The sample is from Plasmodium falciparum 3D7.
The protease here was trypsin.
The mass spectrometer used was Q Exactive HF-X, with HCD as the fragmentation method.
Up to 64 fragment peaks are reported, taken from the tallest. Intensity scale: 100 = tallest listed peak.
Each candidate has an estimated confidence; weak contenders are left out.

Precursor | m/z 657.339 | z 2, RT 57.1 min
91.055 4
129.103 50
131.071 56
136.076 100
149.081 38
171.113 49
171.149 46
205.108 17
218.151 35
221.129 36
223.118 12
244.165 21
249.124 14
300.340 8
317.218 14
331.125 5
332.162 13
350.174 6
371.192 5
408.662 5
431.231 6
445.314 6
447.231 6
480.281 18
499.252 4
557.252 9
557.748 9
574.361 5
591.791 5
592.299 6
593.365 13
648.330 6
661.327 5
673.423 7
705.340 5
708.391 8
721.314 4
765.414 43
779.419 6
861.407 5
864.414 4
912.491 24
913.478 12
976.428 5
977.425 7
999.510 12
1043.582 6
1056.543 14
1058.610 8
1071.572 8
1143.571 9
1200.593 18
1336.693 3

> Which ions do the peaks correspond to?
{"218.151": "y2", "317.218": "y3", "480.281": "y4", "593.365": "y5", "708.391": "y6", "765.414": "y7", "912.491": "y8", "999.510": "y9", "1056.543": "y10", "1143.571": "y11", "1200.593": "y12", "171.113": "b2", "721.314": "b8", "129.103": "y1-H2O", "591.791": "y12-H2O(2+)", "648.330": "precursor-H2O(2+)", "136.076": "immonium Y"}

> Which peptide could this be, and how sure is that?
- LGSGSFGDIYVAK, 99%

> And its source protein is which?
Casein kinase I (CK1, Q8IHZ9), residues 15 to 27.

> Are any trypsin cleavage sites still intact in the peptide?
No missed cleavages.

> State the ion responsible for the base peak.
The identity of the m/z 136.076 peak is immonium Y: the immonium ion of tyrosine.

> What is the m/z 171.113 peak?
m/z 171.113 is identified as b2, representing the first 2 residues (LG), charge 1+.